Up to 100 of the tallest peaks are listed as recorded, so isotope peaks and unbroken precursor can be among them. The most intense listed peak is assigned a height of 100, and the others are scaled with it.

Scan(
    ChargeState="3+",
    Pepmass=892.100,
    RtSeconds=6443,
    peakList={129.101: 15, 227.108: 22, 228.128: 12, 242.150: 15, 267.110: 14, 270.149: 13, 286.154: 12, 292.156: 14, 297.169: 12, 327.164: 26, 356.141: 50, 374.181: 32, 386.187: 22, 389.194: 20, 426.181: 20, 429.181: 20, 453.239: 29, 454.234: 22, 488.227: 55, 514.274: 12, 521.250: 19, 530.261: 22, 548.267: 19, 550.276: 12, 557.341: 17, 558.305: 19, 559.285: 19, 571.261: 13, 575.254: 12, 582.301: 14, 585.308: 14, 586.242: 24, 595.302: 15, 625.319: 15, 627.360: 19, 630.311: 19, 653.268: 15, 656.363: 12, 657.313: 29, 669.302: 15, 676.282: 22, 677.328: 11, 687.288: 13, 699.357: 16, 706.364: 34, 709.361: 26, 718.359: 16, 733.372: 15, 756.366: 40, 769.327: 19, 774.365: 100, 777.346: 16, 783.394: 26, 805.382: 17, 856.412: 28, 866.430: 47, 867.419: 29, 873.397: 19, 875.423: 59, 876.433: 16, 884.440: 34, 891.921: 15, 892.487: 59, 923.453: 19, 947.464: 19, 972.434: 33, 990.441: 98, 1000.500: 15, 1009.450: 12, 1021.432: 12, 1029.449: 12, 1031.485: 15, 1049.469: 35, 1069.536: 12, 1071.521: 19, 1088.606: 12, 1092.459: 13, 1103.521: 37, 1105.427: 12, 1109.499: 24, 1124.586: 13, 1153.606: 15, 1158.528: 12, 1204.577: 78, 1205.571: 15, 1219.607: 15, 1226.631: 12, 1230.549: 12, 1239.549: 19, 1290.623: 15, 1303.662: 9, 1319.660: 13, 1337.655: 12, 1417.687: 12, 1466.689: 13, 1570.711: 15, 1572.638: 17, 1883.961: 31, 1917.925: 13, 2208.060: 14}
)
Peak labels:
y5	548.267
y7 +PE	774.365
y8 +T	875.423
y9 +D	990.441
y10 +I	1103.521
y11 +T	1204.577
y12 +V	1303.662
y13 +N	1417.687
b6	627.360
b8 +QE	884.440
y5-H2O	530.261
y7-H2O	756.366
y9-H2O	972.434
b8-H2O	866.430
b8-NH3	867.419
b12-H2O++	677.328
precursor++	1337.655
y8 M+1	876.433
y11 M+1	1205.571
Hits:
* QVDGVKQEPFENVTIDTPEESQGK, 90%
Calculated mass: 2673.2770 Da; Cleavages seen: 10 of 23; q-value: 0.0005

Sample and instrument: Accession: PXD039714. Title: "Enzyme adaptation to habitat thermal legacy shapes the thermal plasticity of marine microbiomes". Native proteomes of marine sediment microbial communities from sites along a latitudinal temperature gradient were analysed by shotgun proteomics. The study asks whether enzyme thermal adaptation to habitat temperature (mean annual temperature and variability) explains microbiome thermal plasticity. Experimental condition: organism: marine sediment microbial community; material: marine sediment proteome. Proteolytic enzyme: trypsin. Acquired on TripleTOF 5600.